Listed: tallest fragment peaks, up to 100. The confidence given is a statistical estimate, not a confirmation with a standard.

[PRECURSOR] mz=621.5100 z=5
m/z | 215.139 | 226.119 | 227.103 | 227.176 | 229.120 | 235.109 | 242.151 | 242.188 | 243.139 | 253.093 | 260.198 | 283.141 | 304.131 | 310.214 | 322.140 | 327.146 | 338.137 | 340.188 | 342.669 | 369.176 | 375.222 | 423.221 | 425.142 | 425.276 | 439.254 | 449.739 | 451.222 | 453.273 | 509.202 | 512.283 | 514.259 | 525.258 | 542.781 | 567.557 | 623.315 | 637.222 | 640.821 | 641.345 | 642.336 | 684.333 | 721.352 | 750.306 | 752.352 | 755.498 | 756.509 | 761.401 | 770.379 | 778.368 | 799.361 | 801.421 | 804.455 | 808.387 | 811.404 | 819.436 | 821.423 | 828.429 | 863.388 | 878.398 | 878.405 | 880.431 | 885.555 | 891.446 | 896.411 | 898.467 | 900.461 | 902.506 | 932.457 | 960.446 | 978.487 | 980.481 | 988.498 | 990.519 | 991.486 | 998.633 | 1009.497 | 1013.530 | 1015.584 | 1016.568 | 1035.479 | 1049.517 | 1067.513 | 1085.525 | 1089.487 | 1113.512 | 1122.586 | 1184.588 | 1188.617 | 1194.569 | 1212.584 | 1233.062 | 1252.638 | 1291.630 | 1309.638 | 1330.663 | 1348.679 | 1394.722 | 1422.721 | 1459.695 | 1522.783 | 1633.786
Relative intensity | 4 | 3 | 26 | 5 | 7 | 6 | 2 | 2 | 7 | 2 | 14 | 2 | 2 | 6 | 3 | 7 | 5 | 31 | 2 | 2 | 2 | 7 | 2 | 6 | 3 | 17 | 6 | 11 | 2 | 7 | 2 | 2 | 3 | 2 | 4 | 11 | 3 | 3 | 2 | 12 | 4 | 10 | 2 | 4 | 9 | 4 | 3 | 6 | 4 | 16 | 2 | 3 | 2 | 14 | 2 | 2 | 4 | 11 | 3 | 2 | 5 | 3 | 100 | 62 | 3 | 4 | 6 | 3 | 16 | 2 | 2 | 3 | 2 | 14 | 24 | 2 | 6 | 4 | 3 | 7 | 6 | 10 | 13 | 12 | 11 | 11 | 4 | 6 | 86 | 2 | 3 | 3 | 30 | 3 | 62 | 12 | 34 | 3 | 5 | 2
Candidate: YASIC[+57.0215]QMH[+57.0215]GIVPIVEPEILPDGDHDLK
Conf.: 20%
Next best: YASIC[+57.0215]QM[+57.0215]HGIVPIVEPEILPDGDHDLK (confidence 15%)
The peaks do not settle the modification site.
Matched peaks for the first candidate:
260.198: y2
375.222: y3
512.283: y4
684.333: y6
342.669: y6^2
799.361: y7
896.411: y8
1009.497: y9
1122.586: y10
1348.679: y12
235.109: b2
322.140: b3
991.486: b17^2
242.188: y2-H2O
878.398: y8-H2O
1330.663: y12-H2O
1459.695: y13-H2O
304.131: b3-H2O
310.214: IVP internal
340.188: PEI internal
425.142: DGDH internal
439.254: PIVE internal
453.273: PEIL internal
637.222: PDGDHD internal

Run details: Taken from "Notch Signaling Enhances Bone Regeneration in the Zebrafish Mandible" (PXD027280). Organism: Danio rerio. Homogenized mandible tissue protein (200 µg) digested by FASP with LysC and trypsin, C18 desalted; nanoUPLC 180 min reversed-phase gradient on Q Exactive HF, positive ESI, Top15 data-dependent HCD. Recorded for this sample: material: regenerating mandible tissue. The sample was digested using trypsin. Acquisition was done on Q Exactive HF. Peaks come from MaxQuant's processed lists, in which most multiply charged fragments are given as 1+.